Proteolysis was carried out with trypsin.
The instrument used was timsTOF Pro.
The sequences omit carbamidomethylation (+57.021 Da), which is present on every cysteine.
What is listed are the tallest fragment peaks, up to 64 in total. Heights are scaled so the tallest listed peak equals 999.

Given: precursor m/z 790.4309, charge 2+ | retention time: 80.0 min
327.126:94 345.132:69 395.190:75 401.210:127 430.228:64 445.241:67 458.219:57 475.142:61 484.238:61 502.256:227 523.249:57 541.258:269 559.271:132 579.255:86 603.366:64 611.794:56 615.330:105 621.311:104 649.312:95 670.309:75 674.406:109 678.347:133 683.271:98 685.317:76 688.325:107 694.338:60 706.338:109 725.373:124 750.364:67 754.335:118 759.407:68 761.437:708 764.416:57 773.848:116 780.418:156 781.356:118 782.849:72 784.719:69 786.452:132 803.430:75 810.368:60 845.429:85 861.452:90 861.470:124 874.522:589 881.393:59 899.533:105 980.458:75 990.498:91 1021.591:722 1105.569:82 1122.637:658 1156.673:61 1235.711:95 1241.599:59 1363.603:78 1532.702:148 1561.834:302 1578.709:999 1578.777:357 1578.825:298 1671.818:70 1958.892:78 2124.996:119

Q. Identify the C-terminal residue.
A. Lysine (K).

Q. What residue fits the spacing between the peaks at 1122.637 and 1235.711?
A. Measured gap 113.074 versus residue mass 113.084: a match to leucine or isoleucine (L/I).

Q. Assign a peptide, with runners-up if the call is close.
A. GEGTLTFISAETLIK
Chance of being right: 99%
Not ruled out: nothing close

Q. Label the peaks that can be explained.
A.
- b4-H2O, 327.13
- a5, 430.23
- b5, 458.22
- b6-H2O, 541.26
- b6, 559.27
- y5, 603.37
- y6, 674.41
- a7, 678.35
- b7-H2O, 688.33
- b7, 706.34
- y7, 761.44
- y8, 874.52
- y9, 1021.59
- y10, 1122.64
- y11, 1235.71

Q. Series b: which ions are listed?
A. b5, b6 and b7.

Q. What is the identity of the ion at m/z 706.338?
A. The ion b7 gives the peak at m/z 706.338; it corresponds to the first 7 residues (GEGTLTF), charge 1+.